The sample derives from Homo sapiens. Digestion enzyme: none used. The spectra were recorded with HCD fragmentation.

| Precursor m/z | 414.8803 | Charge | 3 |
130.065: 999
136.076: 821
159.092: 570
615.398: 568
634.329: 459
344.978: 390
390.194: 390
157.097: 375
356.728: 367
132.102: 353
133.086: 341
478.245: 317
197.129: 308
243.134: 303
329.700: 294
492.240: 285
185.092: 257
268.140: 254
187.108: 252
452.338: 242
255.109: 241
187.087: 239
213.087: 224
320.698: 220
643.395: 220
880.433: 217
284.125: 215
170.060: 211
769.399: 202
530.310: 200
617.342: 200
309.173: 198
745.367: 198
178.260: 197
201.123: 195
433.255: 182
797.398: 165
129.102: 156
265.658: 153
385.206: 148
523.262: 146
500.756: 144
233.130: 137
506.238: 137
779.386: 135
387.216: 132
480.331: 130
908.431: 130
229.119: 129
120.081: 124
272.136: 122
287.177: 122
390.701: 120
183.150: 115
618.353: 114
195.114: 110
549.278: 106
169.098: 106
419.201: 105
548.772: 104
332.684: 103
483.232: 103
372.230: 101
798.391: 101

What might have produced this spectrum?
DRFSKYWQL
How sure: 99%
Alternatives: none found

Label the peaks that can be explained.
{"136.076": "Imm-Y", "159.092": "Imm-W", "634.329": "b5+", "390.194": "b6-H2O++", "132.102": "y1+", "478.245": "a4+", "243.134": "y2-NH3+", "492.240": "b7++", "255.109": "b2-NH3+", "769.399": "a6+", "797.398": "b6+", "506.238": "b4+", "779.386": "b6-H2O+", "120.081": "Imm-F", "272.136": "b2+", "419.201": "b3+", "483.232": "b7-H2O++"}

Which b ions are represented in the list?
b2, b3, b4, b5, b6 and b7.

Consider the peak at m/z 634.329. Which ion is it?
The peak at m/z 634.329 belongs to b5+, i.e. the first 5 residues (DRFSK), charge 1+.

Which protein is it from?
Gem-associated protein 4 (GEMIN4, P57678), residues 706 to 714.